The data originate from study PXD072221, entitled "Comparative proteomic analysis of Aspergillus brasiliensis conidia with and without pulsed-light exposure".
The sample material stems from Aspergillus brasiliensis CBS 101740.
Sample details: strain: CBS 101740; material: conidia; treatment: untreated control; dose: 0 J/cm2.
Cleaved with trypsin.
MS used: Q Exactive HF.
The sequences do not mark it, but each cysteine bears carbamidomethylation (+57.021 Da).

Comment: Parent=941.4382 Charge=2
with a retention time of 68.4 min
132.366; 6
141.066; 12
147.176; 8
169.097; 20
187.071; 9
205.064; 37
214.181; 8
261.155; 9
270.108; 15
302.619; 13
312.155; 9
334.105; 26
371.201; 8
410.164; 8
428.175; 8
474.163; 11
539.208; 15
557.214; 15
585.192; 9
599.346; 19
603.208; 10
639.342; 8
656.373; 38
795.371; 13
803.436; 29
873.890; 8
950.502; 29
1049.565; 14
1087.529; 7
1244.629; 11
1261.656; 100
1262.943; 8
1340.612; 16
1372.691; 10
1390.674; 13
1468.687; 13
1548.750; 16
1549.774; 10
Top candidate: M(+15.99)GEGTEPDVFFGPLQNK
Probability correct: 0.99
Next best: none close
Modifications: oxidation on M1 | Molecular formula: C83H124N20O28S | Error: +0.2 ppm | Backbone bonds with an ion: 10 of 16 | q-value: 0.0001 | Observed mass: 1880.862 Da
Fragment annotation:
* 261.16 = y2
* 599.35 = y5
* 656.37 = y6
* 803.44 = y7
* 950.50 = y8
* 1049.57 = y9
* 1261.66 = y11
* 1390.67 = y12
* 1548.75 = y14
* 205.06 = b2
* 334.11 = b3
* 371.20 = y3-H2O
* 639.34 = y6-NH3
* 1244.63 = y11-NH3
* 1372.69 = y12-H2O
* 141.07 = b2-CH4SO
* 270.11 = b3-CH4SO
* 428.18 = b5-CH4SO
* 474.16 = b5-H2O
* 557.21 = b6-CH4SO
* 603.21 = b6-H2O
* 187.07 = int(GE)
* 312.16 = int(PDV)